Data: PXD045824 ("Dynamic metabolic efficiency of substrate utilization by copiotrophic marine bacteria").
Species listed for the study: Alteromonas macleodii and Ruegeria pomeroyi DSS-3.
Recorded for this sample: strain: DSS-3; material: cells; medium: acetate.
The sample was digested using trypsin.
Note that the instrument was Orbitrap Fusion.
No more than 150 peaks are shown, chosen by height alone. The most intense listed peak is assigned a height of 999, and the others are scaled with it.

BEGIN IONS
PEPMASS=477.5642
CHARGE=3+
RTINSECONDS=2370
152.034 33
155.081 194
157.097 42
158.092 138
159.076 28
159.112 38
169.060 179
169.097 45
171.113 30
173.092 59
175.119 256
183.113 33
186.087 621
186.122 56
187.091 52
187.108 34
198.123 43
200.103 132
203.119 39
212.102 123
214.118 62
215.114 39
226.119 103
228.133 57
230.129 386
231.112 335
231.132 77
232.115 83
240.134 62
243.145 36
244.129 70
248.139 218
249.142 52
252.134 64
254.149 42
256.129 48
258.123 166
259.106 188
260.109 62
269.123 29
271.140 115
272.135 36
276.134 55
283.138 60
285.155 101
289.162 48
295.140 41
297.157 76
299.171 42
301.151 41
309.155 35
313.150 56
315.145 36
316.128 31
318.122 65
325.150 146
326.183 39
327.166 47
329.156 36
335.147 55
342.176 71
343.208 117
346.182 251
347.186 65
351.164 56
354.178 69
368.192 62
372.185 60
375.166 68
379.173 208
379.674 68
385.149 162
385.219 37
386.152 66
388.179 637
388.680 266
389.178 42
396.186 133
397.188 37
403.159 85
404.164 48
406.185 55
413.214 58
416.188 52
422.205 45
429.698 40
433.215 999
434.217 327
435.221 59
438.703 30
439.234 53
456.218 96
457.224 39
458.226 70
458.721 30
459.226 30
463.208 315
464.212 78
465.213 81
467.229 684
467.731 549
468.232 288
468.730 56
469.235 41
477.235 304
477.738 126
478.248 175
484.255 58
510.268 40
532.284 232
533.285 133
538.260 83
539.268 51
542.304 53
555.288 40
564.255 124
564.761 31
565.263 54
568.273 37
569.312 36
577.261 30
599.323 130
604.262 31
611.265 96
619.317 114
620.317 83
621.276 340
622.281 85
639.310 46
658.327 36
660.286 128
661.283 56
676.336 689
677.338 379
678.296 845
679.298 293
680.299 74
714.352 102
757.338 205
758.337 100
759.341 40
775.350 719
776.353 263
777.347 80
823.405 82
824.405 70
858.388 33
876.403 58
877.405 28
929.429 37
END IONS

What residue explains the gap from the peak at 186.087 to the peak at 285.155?
A difference of 99.068 is observed; it matches valine (V), residue mass 99.068.

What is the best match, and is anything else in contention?
1) ANVGAAATPGGTGAC[Carbamidomethyl]R (99%)

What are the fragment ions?
y1 +R = 175.119, y2 +C[Carbamidomethyl] = 335.147, y3 +A = 406.185, y4 +G = 463.208, y5 +T = 564.255, y6 +G = 621.276, y7 +G = 678.296, y8 +P = 775.350, y8++ = 388.179, y9 +T = 876.403, y9++ = 438.703, b2 +AN = 186.087, b3 +V = 285.155, b4 +G = 342.176, b5 +A = 413.214, b6 +A = 484.255, b7 +A = 555.288, y2-NH3 = 318.122, y7-H2O = 660.286, y8-H2O = 757.338, y8-H2O++ = 379.173, y9-H2O = 858.388, y9-H2O++ = 429.698, y10-H2O = 929.429, y10-H2O++ = 465.213, b2-NH3 = 169.060, b4-NH3 = 325.150, b5-NH3 = 396.186, b6-NH3 = 467.229, b7-NH3 = 538.260, b8-NH3 = 639.310, a2 = 158.092, a5 = 385.219, internal PG = 155.081, internal VG = 157.097, internal GT = 159.076, internal AT = 173.092, internal NV-CO = 186.122, internal GAA = 200.103, internal PGG = 212.102, internal NV = 214.118, internal AAT-H2O = 226.119, internal VGA = 228.133, internal AAT = 244.129, internal TPG = 256.129, internal NVG = 271.140, internal VGAA = 299.171, internal TPGG = 313.150, internal ATPG = 327.166, b2 isotope = 187.091, y8-H2O++ isotope = 379.674, y8++ isotope = 388.680, y8++ 2nd isotope = 389.178, b5-NH3 isotope = 397.188, y4 isotope = 464.212, b6-NH3 isotope = 468.232, b6-NH3 2nd isotope = 469.235, b7-NH3 isotope = 539.268, y5 isotope = 565.263, y6 isotope = 622.281, y7 isotope = 679.298, y7 2nd isotope = 680.299, y8-H2O isotope = 758.337, y8-H2O 2nd isotope = 759.341, y8 isotope = 776.353, y9 isotope = 877.405
Probably co-isolated: QFGSVSGGGR (2+), giving b2 = 276.134, y3 = 289.162, y4 = 346.182, y5 = 433.215, y6 = 532.284, y7 = 619.317, y8 = 676.336, b9 = 777.347, y9 = 823.405